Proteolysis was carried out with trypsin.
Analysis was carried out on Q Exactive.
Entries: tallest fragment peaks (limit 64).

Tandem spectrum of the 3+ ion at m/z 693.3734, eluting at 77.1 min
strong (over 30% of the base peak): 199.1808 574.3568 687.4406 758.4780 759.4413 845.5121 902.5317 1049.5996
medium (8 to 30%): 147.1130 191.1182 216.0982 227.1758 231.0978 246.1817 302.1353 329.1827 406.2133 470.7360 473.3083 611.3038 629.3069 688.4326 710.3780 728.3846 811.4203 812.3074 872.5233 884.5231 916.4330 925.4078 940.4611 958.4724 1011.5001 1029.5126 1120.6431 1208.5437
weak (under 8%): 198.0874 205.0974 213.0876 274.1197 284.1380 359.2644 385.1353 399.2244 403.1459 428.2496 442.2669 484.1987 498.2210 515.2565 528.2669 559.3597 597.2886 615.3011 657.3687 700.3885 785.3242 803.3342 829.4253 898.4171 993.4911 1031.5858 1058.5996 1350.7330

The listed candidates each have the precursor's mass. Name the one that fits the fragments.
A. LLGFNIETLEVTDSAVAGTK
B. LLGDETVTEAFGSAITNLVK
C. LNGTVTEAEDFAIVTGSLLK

Final answer: B, LLGDETVTEAFGSAITNLVK. b and y ion matches: 2 for A, 19 for B and 1 for C.

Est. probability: 0.99
Peak labels: 902.5317 y9, 687.4406 y6, 574.3568 y5, 199.1808 a2, 845.5121 y8, 758.4780 y7, 1049.5996 y10, 1029.5126 b10, 227.1758 b2, 958.4724 b9, 329.1827 int(ITN), 688.4326 y6 iso1, 811.4203 b8-H2O, 231.0978 int(ET), 473.3083 y4, 728.3846 b7, 246.1817 y2, 1120.6431 y11, 1011.5001 b10-H2O, 147.1130 y1, 940.4611 b9-H2O, 710.3780 b7-H2O, 884.5231 y9-H2O, 611.3038 b6-H2O, 216.0982 int(TN), 302.1353 int(TEA), 829.4253 b8, 213.0876 int(ET-H2O), 198.0874 int(TN-H2O), 442.2669 int(ITNL), 1031.5858 y10-H2O, 528.2669 b5, 1350.7330 y13, 205.0974 int(FG), 403.1459 int(GDET), 428.2496 int(TNLV), 359.2644 y3, 700.3885 a7, 399.2244 b4